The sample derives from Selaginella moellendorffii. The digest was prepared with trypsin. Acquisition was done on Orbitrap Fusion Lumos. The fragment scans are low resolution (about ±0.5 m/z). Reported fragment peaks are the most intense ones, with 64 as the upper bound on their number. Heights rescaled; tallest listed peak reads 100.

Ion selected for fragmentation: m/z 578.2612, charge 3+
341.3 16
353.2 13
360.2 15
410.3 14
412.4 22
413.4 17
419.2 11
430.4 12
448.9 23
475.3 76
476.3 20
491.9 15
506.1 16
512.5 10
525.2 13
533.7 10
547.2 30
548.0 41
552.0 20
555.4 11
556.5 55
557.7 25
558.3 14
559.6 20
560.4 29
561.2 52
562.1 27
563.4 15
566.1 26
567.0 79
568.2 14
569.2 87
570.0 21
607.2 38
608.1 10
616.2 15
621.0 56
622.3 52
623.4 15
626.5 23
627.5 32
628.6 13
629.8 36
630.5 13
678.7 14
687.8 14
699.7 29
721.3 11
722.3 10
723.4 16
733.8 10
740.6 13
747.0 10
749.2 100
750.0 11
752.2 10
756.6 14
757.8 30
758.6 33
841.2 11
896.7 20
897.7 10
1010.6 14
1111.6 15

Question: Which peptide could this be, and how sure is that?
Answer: AFVDHYYNTFDANR - secure

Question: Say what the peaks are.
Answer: 360.2 -> y3 | 419.2 -> y7(2+) | 448.9 -> b7(2+) | 475.3 -> y4 | 476.3 -> y4 13C | 556.5 -> b9(2+) | 621.0 -> b10-18(2+) | 622.3 -> y5 | 623.4 -> y5 13C | 629.8 -> b10(2+) | 723.4 -> y6 | 757.8 -> y12(2+) | 1010.6 -> b8 | 1111.6 -> b9

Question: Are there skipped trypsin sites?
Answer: It has none.

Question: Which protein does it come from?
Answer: NTF2 domain-containing protein (SELMODRAFT_152345, D8R4W2), residues 12 to 25.

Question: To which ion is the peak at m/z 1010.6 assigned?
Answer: At m/z 1010.6: b8, corresponding to the first 8 residues (AFVDHYYN), charge 1+.

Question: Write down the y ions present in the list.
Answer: y3, y4, y5, y6, y7 and y12.